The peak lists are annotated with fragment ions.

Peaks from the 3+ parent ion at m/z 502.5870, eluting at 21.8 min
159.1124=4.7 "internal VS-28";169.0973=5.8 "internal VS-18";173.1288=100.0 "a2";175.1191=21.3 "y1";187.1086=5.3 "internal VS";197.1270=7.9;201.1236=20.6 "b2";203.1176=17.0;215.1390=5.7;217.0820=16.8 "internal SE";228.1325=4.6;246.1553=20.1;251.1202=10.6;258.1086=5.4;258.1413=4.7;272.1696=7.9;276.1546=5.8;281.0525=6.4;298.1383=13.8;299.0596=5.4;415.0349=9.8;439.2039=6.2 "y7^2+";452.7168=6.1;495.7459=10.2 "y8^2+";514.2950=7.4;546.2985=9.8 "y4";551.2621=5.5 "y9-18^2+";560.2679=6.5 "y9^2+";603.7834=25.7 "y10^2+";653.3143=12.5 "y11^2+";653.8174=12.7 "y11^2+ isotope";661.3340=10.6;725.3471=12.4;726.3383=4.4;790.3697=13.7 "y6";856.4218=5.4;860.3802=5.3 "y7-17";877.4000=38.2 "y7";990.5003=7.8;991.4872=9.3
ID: SIVSEISEDKNER
Posterior probability: 0.99
Molecular formula: C61H104N18O26 | Monoisotopic mass: 1504.7369 Da | Precursor error: +1.5 ppm | Intensity explained: 63% | Bond coverage: 8 of 12 | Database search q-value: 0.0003 | Measured neutral mass: 1504.739 Da | Order not shown by the fragments: S1-I2, E8-D9, K10-E12

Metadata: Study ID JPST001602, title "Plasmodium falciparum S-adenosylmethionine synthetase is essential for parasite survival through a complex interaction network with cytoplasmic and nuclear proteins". Sample conditions: organism: Plasmodium falciparum; strain: NF54; extract: streptavidin pull-down of biotinylated proteins; method: nanoLC-MS/MS Orbitrap Exploris 480 DDA positive mode. The peptides result from digestion with trypsin. Method used for fragmentation: HCD.